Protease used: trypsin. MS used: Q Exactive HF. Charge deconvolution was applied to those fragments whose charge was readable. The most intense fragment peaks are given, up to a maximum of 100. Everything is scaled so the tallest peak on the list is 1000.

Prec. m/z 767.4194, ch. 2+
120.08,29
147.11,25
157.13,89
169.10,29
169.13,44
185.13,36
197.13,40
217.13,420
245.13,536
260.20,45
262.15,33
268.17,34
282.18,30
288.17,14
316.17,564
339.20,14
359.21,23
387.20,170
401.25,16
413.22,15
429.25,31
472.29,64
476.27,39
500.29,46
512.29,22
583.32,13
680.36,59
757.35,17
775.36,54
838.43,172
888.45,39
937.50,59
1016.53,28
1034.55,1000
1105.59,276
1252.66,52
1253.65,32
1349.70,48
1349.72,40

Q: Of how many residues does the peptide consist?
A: Residues: 15.

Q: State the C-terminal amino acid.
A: Lysine, written K.

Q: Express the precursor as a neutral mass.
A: 1532.824 Da [(m/z − 1.00728) × 2].

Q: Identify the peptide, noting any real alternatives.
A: ALPFAPVASGFSEIK
Confidence in the match: 99%
Also possible: none close

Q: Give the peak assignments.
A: {"imm(F)": 120.08, "y1": 147.11, "a2": 157.13, "AP internal": 169.10, "PV-CO internal": 169.13, "b2": 185.13, "PV internal": 197.13, "PF-CO internal": 217.13, "PF internal": 245.13, "y2": 260.20, "APV internal": 268.17, "b3": 282.18, "PFA internal": 316.17, "a4": 401.25, "PFAP internal": 413.22, "b4": 429.25, "a5": 472.29, "y4": 476.27, "b5": 500.29, "PFAPV internal": 512.29, "y6": 680.36, "y8": 838.43, "y9": 937.50, "y10-H2O": 1016.53, "y10": 1034.55, "y11": 1105.59, "y12": 1252.66, "y13": 1349.70}

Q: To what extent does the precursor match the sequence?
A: The error is +0.2 ppm, given a calculated m/z of 767.4192.